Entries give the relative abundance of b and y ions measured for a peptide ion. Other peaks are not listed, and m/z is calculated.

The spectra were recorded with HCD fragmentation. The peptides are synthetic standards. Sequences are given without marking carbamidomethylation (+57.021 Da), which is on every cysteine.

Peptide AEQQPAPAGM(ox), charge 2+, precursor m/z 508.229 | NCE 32
-----
- 166.053 [29.0] [y1]
- 201.087 [16.0] [b2]
- 223.075 [42.0] [y2]
- 294.112 [11.0] [y3]
- 329.146 [18.0] [b3]
- 391.165 [100.0] [y4]
- 457.204 [11.0] [b4]
- 462.202 [10.0] [y5]
- 554.257 [4.0] [b5]
- 559.254 [31.0] [y6]
- 625.294 [7.0] [b6]
- 722.347 [2.0] [b7]
-----

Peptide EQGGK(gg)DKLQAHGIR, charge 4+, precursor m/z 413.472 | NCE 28
-----
- 175.119 [3.0] [y1]
- 241.645 [12.0] [y4 2+]
- 258.108 [2.0] [b2]
- 277.164 [5.0] [y5 2+]
- 288.203 [2.0] [y2]
- 308.191 [2.0] [y8 3+]
- 341.193 [4.0] [y6 2+]
- 345.224 [24.0] [y3]
- 346.533 [5.0] [y9 3+]
- 397.735 [10.0] [y7 2+]
- 427.246 [35.0] [y10 3+]
- 446.253 [90.0] [y11 3+]
- 461.783 [9.0] [y8 2+]
- 465.260 [100.0] [y12 3+]
- 482.283 [15.0] [y4]
- 492.923 [1.0] [b13 3+]
- 507.946 [4.0] [y13 3+]
- 519.296 [14.0] [y9 2+]
- 553.320 [13.0] [y5]
- 640.365 [6.0] [y10 2+]
- 668.876 [2.0] [y11 2+]
- 681.379 [5.0] [y6]
- 794.463 [2.0] [y7]
-----

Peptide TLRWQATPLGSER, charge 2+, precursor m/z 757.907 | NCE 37
-----
- 175.119 [100.0] [y1]
- 215.139 [36.0] [b2]
- 371.240 [37.0] [b3]
- 557.319 [6.0] [b4]
- 650.841 [9.0] [y11 2+]
- 658.352 [70.0] [y6]
- 685.378 [7.0] [b5]
- 707.383 [6.0] [y12 2+]
- 756.415 [10.0] [b6]
- 759.400 [30.0] [y7]
- 830.437 [51.0] [y8]
- 857.463 [57.0] [b7]
- 958.495 [47.0] [y9]
- 1067.600 [9.0] [b9]
- 1144.575 [72.0] [y10]
- 1211.653 [7.0] [b11]
- 1340.696 [8.0] [b12]
-----

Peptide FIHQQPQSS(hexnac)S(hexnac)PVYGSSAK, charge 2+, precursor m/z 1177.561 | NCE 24
-----
- 305.182 [3.0] [y3]
- 392.214 [3.0] [y4]
- 398.219 [19.0] [b3]
- 449.235 [13.0] [y5]
- 526.277 [32.0] [b4]
- 612.299 [23.0] [y6]
- 654.336 [100.0] [b5]
- 808.420 [18.0] [y8]
- 879.447 [8.0] [b7]
- 966.479 [9.0] [b8]
- 1047.485 [24.0] [y16 2+]
- 1700.786 [21.0] [y13]
-----